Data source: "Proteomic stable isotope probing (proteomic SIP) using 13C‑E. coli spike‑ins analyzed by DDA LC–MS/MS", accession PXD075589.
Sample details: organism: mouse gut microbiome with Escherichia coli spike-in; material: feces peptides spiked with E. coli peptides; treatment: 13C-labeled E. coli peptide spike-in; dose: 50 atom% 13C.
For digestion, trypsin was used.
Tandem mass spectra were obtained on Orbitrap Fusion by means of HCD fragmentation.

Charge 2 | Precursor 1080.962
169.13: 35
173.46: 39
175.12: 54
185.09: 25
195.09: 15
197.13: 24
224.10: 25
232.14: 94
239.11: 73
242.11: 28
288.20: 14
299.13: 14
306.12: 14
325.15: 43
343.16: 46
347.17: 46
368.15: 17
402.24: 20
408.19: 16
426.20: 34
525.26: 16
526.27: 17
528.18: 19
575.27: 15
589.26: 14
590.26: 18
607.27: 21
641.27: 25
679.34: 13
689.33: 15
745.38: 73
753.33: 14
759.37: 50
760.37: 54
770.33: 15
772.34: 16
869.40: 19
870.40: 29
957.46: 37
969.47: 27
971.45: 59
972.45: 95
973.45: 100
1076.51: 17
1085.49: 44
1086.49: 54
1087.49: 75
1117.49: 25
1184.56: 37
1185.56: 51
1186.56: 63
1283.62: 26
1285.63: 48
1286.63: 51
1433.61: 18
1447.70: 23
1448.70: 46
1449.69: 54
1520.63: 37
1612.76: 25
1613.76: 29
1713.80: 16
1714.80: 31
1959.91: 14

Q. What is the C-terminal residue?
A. R = arginine.

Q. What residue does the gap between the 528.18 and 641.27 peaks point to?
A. Gap 113.09: leucine or isoleucine (L/I), residue mass 113.08.

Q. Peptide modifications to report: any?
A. Yes. What should be reported: carbamidomethylation on C4, carbamidomethylation on C8 and carbamidomethylation on C10.

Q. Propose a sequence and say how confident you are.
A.
1. HTEC[+57.0215]ISGC[+57.0215]VC[+57.0215]PDGLLDDGR (prob. 99%)

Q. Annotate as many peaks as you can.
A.
175.12: y1
232.14: y2
239.11: b2
347.17: y3
368.15: b3
528.18: b4
575.27: y5
641.27: b5
745.38: y7
957.46: y9
1117.49: y10
1433.61: y13
1520.63: y14

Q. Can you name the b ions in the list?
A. b2, b3, b4 and b5.

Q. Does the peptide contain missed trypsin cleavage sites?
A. None present.

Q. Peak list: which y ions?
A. y1, y2, y3, y5, y7, y9, y10, y13 and y14.

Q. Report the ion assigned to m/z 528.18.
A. The peak at m/z 528.18 comes from b4, that is, the first 4 residues (HTEC), charge 1+.